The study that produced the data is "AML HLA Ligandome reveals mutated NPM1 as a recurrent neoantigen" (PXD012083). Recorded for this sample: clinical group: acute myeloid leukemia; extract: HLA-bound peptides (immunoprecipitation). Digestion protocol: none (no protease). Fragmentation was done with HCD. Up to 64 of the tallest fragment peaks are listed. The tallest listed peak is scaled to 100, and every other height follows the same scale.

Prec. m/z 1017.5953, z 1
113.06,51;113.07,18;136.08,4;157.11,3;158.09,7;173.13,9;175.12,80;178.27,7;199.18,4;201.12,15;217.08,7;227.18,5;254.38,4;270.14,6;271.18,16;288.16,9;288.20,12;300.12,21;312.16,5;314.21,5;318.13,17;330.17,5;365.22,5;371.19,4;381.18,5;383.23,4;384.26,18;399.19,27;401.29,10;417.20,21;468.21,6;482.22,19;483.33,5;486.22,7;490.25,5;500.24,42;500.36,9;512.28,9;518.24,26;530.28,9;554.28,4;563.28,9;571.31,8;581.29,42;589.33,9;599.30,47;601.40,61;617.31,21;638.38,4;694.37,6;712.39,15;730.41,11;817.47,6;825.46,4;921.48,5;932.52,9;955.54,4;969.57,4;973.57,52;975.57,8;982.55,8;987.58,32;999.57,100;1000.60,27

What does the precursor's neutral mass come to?
1016.588 Da, calculated as (m/z − 1.00728) × 1.

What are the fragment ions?
* 175.12 = y1
* 288.20 = y2
* 401.29 = y3
* 500.36 = y4
* 601.40 = y5
* 817.47 = y7
* 201.12 = b2
* 288.16 = b3
* 417.20 = b4
* 518.24 = b5
* 617.31 = b6
* 157.11 = y1-18
* 483.33 = y4-17
* 399.19 = b4-18
* 500.24 = b5-18
* 599.30 = b6-18
* 712.39 = b7-18
* 825.46 = b8-18
* 173.13 = a2
* 490.25 = a5
* 999.57 = precursor-18
* 199.18 = IL-28 internal
* 217.08 = SE internal
* 227.18 = IL internal
* 300.12 = SET-18 internal
* 312.16 = ISE-18 internal
* 314.21 = TVI internal
* 318.13 = SET internal
* 330.17 = ISE internal

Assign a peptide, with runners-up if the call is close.
SISETVILR
Probability: 99%

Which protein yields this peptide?
Vigilin (HDLBP, Q00341), residues 336 to 344.